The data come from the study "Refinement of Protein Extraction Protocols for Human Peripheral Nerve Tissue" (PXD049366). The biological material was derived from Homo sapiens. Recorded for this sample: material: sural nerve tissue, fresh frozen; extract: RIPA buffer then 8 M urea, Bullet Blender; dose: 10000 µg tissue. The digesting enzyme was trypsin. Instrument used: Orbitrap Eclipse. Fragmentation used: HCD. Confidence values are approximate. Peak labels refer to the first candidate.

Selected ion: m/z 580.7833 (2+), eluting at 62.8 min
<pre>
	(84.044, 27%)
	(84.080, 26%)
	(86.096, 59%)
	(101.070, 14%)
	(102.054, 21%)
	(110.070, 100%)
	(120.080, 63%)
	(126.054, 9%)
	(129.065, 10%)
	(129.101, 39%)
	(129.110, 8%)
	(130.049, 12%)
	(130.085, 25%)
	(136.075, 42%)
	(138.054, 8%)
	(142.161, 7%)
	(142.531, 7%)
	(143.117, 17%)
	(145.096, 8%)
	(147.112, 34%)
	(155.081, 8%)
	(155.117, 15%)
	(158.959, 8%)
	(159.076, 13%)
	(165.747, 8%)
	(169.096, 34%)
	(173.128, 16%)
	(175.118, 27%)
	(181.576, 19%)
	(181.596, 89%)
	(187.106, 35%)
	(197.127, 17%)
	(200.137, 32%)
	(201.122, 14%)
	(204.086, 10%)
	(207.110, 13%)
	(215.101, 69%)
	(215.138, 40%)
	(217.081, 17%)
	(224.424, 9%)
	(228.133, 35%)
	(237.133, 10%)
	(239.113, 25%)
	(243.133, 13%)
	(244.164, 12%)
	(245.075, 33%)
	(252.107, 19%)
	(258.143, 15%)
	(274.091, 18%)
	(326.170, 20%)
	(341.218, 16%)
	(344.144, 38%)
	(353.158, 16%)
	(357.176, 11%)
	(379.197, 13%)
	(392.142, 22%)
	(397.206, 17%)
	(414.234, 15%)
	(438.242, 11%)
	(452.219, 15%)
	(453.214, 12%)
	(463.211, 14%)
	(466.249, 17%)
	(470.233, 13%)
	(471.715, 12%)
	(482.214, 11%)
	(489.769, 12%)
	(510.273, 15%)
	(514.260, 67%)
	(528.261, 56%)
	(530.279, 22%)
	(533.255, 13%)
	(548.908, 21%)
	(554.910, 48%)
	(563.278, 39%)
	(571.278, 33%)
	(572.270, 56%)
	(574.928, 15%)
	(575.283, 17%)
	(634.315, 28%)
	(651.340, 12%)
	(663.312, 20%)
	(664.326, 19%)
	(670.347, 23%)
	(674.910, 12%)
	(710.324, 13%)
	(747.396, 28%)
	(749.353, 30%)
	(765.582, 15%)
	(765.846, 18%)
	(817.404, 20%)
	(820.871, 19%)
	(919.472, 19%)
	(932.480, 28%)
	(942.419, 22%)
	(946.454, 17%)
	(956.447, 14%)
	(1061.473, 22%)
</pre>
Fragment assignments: y4 = 470.233 | y5 +T = 571.278 | y6 +V = 670.347 | y7 +F = 817.404 | y8 +E = 946.454 | y9 +D = 1061.473 | b2 +VD = 215.101 | b3 +E = 344.144 | b8 = 942.419 | b8^2+ = 471.715 | b9^2+ +L = 528.261 | y2-H2O = 201.122 | y4-H2O = 452.219 | a2 = 187.106 | precursor-NH3^2+ = 572.270 | internal-DEF = 392.142 | E-H2O immonium = 84.044 | L/I immonium = 86.096 | E immonium = 102.054 | H immonium = 110.070 | F immonium = 120.080
Rank 1: VDEFVTHNLS
Probability: 99%
PTMs: none
Chemical formula: C51H77N13O18
Explained intensity: 32%
Backbone bonds with an ion: 8 of 9
Precursor neutral mass: 1159.552 Da
Peptide ends: one end was not made by the enzyme